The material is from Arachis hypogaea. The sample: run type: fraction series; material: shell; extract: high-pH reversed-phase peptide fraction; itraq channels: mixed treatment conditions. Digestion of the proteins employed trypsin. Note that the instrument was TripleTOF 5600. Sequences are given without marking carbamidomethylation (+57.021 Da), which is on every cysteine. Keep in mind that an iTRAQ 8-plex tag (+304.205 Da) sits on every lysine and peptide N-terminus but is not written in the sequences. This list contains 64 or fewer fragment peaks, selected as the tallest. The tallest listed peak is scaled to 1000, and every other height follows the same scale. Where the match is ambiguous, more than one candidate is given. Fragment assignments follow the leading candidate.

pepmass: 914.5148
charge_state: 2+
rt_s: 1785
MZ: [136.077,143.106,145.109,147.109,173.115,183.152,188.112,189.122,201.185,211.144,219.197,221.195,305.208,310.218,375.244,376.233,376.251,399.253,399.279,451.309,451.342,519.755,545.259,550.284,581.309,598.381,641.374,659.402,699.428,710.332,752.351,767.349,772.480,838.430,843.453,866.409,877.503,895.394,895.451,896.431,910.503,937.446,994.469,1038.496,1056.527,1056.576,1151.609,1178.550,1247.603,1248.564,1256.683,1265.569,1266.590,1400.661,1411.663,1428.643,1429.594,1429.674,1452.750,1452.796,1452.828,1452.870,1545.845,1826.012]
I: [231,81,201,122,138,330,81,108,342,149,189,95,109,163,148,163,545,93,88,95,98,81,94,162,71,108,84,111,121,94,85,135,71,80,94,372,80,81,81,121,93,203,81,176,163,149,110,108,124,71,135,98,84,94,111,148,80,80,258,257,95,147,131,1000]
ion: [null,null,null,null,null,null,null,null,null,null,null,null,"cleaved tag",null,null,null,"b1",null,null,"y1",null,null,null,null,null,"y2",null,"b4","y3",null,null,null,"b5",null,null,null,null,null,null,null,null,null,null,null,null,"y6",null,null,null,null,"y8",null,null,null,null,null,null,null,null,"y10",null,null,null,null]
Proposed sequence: APVSLPMETFK (0.99)
PTMs: only the fixed ones
Molecular formula: C70[13C]14H138N18[15N]2O22S
Calculated mass: 1827.0426 Da
Error: -15.0 ppm
Intensity explained: 18%